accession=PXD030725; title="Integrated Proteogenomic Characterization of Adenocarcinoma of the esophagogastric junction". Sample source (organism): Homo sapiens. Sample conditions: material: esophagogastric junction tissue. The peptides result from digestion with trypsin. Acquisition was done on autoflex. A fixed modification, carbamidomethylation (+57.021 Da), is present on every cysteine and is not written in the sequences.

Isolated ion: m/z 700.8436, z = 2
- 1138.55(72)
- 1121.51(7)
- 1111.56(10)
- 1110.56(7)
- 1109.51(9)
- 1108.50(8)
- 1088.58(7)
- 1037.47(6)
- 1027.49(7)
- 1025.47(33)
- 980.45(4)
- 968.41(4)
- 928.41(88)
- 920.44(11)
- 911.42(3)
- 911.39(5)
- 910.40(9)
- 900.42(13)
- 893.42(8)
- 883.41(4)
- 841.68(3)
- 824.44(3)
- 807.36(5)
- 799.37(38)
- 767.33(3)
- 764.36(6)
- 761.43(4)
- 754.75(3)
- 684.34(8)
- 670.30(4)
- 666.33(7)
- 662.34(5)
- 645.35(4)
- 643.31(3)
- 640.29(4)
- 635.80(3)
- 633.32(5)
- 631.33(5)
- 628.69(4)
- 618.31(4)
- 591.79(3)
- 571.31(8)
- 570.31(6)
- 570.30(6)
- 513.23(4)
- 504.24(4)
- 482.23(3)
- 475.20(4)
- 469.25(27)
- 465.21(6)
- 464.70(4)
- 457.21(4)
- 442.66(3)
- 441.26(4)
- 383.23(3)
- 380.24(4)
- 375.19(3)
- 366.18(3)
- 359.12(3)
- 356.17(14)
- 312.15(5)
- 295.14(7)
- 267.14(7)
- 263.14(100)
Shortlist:
* AFHITNDEPIPF (prob. 0.99)
Modified residues: none | Molecular formula: C66H93N15O19 | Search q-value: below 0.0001 | Protein: Sterol-4-alpha-carboxylate 3-dehydrogenase, decarboxylating (NSDHL, Q15738) | Residues whose order the peaks leave open: A1-F2
Assigned peaks: 263.14: y(2); 356.17: b(3); 359.12: NDE internal; 441.26: a(4); 464.70: b(8)²⁺; 469.25: b(4); 504.24: b(9)-H2O²⁺; 513.23: b(9)²⁺; 570.30: b(5); 591.79: y(10)²⁺; 618.31: b(11)²⁺; 666.33: b(6)-H2O; 684.34: b(6); 799.37: b(7); 900.42: a(8); 910.40: b(8)-H2O; 911.39: b(8)-NH3; 928.41: b(8); 1025.47: b(9); 1027.49: y(9)-H2O; 1110.56: a(10); 1121.51: b(10)-NH3; 1138.55: b(10)